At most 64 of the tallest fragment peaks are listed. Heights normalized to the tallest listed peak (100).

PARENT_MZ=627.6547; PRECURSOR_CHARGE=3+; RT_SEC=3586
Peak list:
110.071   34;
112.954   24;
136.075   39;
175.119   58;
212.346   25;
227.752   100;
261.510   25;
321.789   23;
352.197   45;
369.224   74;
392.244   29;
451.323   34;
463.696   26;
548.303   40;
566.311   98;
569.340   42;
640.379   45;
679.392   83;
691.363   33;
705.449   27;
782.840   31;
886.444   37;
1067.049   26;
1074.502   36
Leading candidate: [TMTpro]-SSSLQGMDMASLPPR, 99%
Modified residues: a TMTpro tag on the N-terminus; Theoretical neutral mass: 1879.9457 Da; Explained intensity: 57%; Bond coverage: 9 of 14; Source protein: pre-mRNA 3' end processing protein WDR33 (WDR33, Q9C0J8); Position in protein: 1217-1231; Observed mass: 1879.942 Da; Residues whose order the peaks leave open: G6-M7, D8-M9, S11-L12
Labelled peaks:
ion	m/z
y1	175.119
y3-NH3	352.197
y3	369.224
b1	392.244
b3-H2O	548.303
b3	566.311
y5	569.340
y6	640.379
b4	679.392
y8	886.444
y10	1074.502

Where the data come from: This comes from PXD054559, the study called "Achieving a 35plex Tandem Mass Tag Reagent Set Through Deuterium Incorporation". Source organism: Homo sapiens. The sample: material: cells. Proteins were digested with trypsin. The peptide ions were fragmented by HCD.